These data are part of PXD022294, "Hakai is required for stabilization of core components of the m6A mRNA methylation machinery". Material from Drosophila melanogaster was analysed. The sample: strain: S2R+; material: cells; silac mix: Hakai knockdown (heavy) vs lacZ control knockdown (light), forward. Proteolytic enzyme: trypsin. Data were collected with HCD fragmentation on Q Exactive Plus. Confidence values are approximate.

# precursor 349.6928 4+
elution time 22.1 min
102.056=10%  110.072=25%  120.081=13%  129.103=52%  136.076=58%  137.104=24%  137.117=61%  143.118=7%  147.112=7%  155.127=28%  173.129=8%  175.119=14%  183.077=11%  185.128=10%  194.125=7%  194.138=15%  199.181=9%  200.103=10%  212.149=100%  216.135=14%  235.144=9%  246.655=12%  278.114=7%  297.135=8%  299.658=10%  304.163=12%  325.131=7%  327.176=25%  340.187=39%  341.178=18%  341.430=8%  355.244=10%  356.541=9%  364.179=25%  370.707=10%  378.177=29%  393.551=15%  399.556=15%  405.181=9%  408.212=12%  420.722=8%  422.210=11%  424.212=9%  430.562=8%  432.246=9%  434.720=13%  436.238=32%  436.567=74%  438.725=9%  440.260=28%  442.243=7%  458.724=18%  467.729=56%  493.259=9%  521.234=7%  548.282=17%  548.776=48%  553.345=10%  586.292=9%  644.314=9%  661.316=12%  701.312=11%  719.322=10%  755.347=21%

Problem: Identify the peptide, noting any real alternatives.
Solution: AQENR(+10)PHIIDGK(+8), probability 0.99

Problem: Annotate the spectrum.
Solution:
- 102.056: E immonium
- 110.072: H immonium
- 137.117: y1-H2O
- 155.127: y1
- 183.077: b2-NH3
- 194.138: y2-H2O
- 200.103: b2
- 212.149: y2
- 327.176: y3
- 356.541: y9+++
- 399.556: y10+++
- 422.210: b7++
- 440.260: y4
- 442.243: y11+++
- 553.345: y5